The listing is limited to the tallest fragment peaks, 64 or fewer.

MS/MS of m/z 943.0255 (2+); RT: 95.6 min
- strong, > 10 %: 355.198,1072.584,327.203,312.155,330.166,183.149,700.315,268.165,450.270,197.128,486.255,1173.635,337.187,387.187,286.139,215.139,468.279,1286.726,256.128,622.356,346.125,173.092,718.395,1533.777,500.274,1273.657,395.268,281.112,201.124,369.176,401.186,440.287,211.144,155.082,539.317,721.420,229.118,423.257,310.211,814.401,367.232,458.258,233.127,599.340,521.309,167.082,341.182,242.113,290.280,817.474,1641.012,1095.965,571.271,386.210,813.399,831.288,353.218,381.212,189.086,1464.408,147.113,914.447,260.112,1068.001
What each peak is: 147.113 -> y(1) +K; 718.395 -> y(6); 817.474 -> y(7) +V; 1072.584 -> y(10) +PSA; 1173.635 -> y(11) +T; 1286.726 -> y(12) +L; 215.139 -> b(2) +IT; 330.166 -> b(3) +D; 500.274 -> b(5) +LG; 599.340 -> b(6) +V; 197.128 -> b(2)-H2O; 312.155 -> b(3)-H2O; 256.128 -> internal PSA; 286.139 -> internal DLG; 346.125 -> internal SEE; 355.198 -> internal PSAV; 387.187 -> internal TDLG; 571.271 -> internal PSAVSE
Possible sequences:
- ITDLGVLTPSAVSEELIK, probability 99%
Molecular formula: C84H145N19O29
Calculated mass: 1884.0456 Da
Error: -4.8 ppm
Explained intensity: 41%
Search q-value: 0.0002
Measured neutral mass: 1884.036 Da
Order taken from the database: I1-T2, L4-G5, P9-A11, S13-I17

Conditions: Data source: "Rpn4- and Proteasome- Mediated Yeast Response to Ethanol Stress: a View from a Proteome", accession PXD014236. This sample is of Saccharomyces cerevisiae origin. Baker's yeast strains (wild type, RPN4 deletion, and reduced-proteasome PRE1 promoter mutant) were exposed briefly to ethanol. The proteomes were compared to see how the ubiquitin-proteasome system and Rpn4 shape the ethanol stress response. The sample: medium: YPD. Digestion enzyme: trypsin. These spectra were measured on Q Exactive HF.